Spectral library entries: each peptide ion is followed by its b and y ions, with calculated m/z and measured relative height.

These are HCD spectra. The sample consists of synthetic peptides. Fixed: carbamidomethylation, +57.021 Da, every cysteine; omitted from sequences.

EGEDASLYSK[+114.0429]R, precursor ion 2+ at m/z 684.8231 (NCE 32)
175.119|11 [y1]
187.071|13 [b2]
316.114|7 [b3]
417.257|8 [y2]
431.141|5 [b4]
469.756|1 [y7++]
502.178|3 [b5]
504.289|43 [y3]
589.210|2 [b6]
591.791|1 [y9++]
667.352|91 [y4]
780.436|56 [y5]
867.468|100 [y6]
938.505|37 [y7]
1053.532|30 [y8]
1182.575|4 [y9]
1239.596|2 [y10]

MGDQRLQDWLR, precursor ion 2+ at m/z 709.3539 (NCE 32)
175.119|24 [y1]
189.069|1 [b2]
288.203|3 [y2]
304.096|2 [b3]
472.716|1 [b8++]
474.282|53 [y3]
557.809|100 [y8++]
565.756|2 [b9++]
588.256|3 [b5]
589.309|4 [y4]
615.323|2 [y9++]
701.340|9 [b6]
717.368|5 [y5]
829.398|3 [b7]
830.452|9 [y6]
944.425|37 [b8]
1130.505|5 [b9]
1243.589|6 [b10]

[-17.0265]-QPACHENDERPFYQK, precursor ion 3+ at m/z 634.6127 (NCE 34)
147.113|70 [y1]
209.092|24 [b2]
275.171|16 [y2]
341.682|2 [y5++]
419.732|6 [y6++]
438.235|7 [y3]
440.160|5 [b4]
484.253|93 [y7++]
577.219|36 [b5]
585.303|3 [y4]
598.788|10 [y9++]
610.741|44 [b10++]
659.267|24 [b11++]
663.310|20 [y10++]
682.356|19 [y5]
706.261|29 [b6]
731.839|29 [y11++]
732.802|100 [b12++]
811.854|5 [y12++]
814.333|54 [b13++]
820.304|13 [b7]
838.457|5 [y6]
847.373|12 [y13++]
878.363|24 [b14++]
935.331|73 [b8]
967.500|4 [y7]
1064.374|7 [b9]
1082.526|3 [y8]
1196.569|7 [y9]
1220.475|7 [b10]
1325.612|6 [y10]

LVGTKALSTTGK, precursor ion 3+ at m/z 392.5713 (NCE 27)
147.113|5 [y1]
204.134|13 [y2]
213.160|14 [b2]
305.182|8 [y3]
403.243|25 [y8++]
406.230|6 [y4]
453.766|7 [y9++]
482.277|100 [y10++]
493.262|20 [y5]
531.811|44 [y11++]
570.361|2 [b6]
606.346|20 [y6]
677.383|36 [y7]
805.478|7 [y8]

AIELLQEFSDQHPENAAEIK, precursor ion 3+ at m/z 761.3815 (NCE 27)
147.113|9 [y1]
185.128|74 [b2]
260.197|20 [y2]
314.171|90 [b3]
389.239|5 [y3]
427.255|67 [b4]
436.230|2 [y8++]
460.277|4 [y4]
504.759|7 [y9++]
531.314|2 [y5]
540.339|20 [b5]
568.788|8 [y10++]
626.302|9 [y11++]
645.357|5 [y6]
668.398|5 [b6]
669.818|31 [y12++]
743.352|62 [y13++]
774.399|2 [y7]
797.440|6 [b7]
807.873|76 [y14++]
871.452|51 [y8]
871.903|100 [y15++]
911.934|5 [b16++]
928.445|100 [y16++]
944.509|2 [b8]
984.987|52 [y17++]
1008.511|11 [y9]
1049.508|59 [y18++]
1136.569|5 [y10]
1251.596|3 [y11]
1338.628|5 [y12]
1485.697|3 [y13]
1614.740|2 [y14]

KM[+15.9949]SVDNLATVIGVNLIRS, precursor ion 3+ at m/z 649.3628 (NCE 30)
106.050|4 [y1]
262.151|12 [y2]
346.158|2 [b6++]
375.235|12 [y3]
402.700|14 [b7++]
436.272|8 [y8++]
438.218|11 [b8++]
462.238|2 [b4]
488.319|6 [y4]
488.742|18 [b9++]
538.276|5 [b10++]
577.265|2 [b5]
594.818|2 [b11++]
602.362|24 [y5]
623.329|4 [b12++]
691.308|18 [b6]
701.430|19 [y6]
758.452|100 [y7]
786.427|2 [b15++]
804.392|14 [b7]
871.536|52 [y8]
875.429|12 [b8]
970.604|7 [y9]
976.477|13 [b9]
1071.652|11 [y10]
1075.545|14 [b10]
1142.689|2 [y11]

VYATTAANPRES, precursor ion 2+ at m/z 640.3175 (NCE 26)
263.139|97 [b2]
334.176|46 [b3]
391.194|4 [y3]
423.209|5 [y8++]
435.224|19 [b4]
473.733|8 [y9++]
488.246|58 [y4]
509.252|11 [y10++]
536.271|5 [b5]
587.796|3 [b11++]
590.783|9 [y11++]
602.289|46 [y5]
607.309|10 [b6]
673.326|75 [y6]
678.346|5 [b7]
744.363|67 [y7]
792.389|6 [b8]
845.411|64 [y8]
946.459|68 [y9]
1017.496|100 [y10]
1045.542|2 [b10]
1180.559|5 [y11]

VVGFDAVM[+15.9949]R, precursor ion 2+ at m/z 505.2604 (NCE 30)
175.119|6 [y1]
199.144|35 [b2]
256.166|10 [b3]
322.154|2 [y2]
377.681|3 [y6++]
421.223|4 [y3]
455.726|5 [y8++]
492.260|14 [y4]
607.287|19 [y5]
754.355|9 [y6]
811.377|100 [y7]
910.445|12 [y8]

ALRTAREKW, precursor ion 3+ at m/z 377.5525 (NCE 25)
185.128|2 [b2]
205.097|11 [y1]
333.192|2 [y2]
335.211|5 [b6++]
395.714|2 [y6++]
399.733|11 [b7++]
442.277|1 [b4]
463.780|100 [b8++]
530.307|8 [y8++]

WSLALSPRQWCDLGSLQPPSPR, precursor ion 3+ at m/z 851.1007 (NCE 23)
274.119|20 [b2]
277.158|20 [y5++]
387.203|10 [b3]
458.240|20 [b4]
526.298|5 [y10++]
553.309|90 [y5]
571.324|10 [b5]
681.368|20 [y6]
693.343|5 [b11++]
750.856|10 [b12++]
794.452|10 [y7]
807.398|10 [b13++]
835.909|5 [b14++]
879.425|10 [b15++]
881.484|10 [y8]
938.505|40 [y9]
947.473|55 [y16++]
990.989|100 [y17++]
999.996|35 [b17++]
1047.531|75 [y18++]
1048.523|30 [b18++]
1051.589|10 [y10]
1083.050|65 [y19++]
1139.592|45 [y20++]
1140.565|20 [b20++]
1166.616|10 [y11]
1183.108|20 [y21++]

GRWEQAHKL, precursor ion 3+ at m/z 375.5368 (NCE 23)
132.102|12 [y1]
199.132|12 [y3++]
200.608|4 [b3++]
214.130|27 [b2]
234.650|15 [y4++]
260.197|36 [y2]
265.130|11 [b4++]
298.679|12 [y5++]
329.159|20 [b5++]
364.677|4 [b6++]
397.256|60 [y3]
400.209|38 [b3]
433.207|7 [b7++]
456.240|4 [y7++]
468.293|72 [y4]
497.254|49 [b8++]
529.252|100 [b4]
596.352|16 [y5]
657.310|31 [b5]
725.394|4 [y6]
728.347|16 [b6]
865.406|6 [b7]

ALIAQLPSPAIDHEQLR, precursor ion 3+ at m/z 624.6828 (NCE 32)
175.119|5 [y1]
185.128|47 [b2]
288.203|3 [y2]
298.213|28 [b3]
341.685|2 [y5++]
369.250|9 [b4]
416.262|4 [y3]
455.741|4 [y7++]
491.259|5 [y8++]
497.308|7 [b5]
539.786|100 [y9++]
545.304|5 [y4]
583.302|22 [y10++]
610.392|4 [b6]
631.828|91 [y11++]
682.363|20 [y5]
688.370|31 [y12++]
752.399|2 [y13++]
787.918|10 [y14++]
797.390|19 [y6]
844.460|2 [y15++]
910.474|10 [y7]
981.511|5 [y8]
1078.564|23 [y9]
1165.596|9 [y10]
1262.649|34 [y11]
1375.733|2 [y12]

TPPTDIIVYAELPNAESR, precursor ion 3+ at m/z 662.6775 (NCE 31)
175.119|5 [y1]
199.108|2 [b2]
262.151|6 [y2]
337.167|25 [y6++]
393.709|3 [y7++]
462.231|5 [y4]
576.274|6 [y5]
625.319|3 [b6]
673.326|100 [y6]
738.403|10 [b7]
786.410|16 [y7]
837.472|15 [b8]
915.453|16 [y8]
986.490|11 [y9]
1000.535|5 [b9]
1071.572|5 [b10]
1149.553|9 [y10]
1200.615|8 [b11]
1248.622|2 [y11]

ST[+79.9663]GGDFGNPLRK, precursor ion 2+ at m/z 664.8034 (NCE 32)
147.113|22 [y1]
303.214|18 [y2]
416.245|18 [y7++]
473.759|7 [y8++]
502.270|12 [y9++]
513.351|100 [y4]
530.780|42 [y10++]
627.394|28 [y5]
684.415|93 [y6]
831.484|80 [y7]
946.510|29 [y8]
1003.532|33 [y9]
1060.553|36 [y10]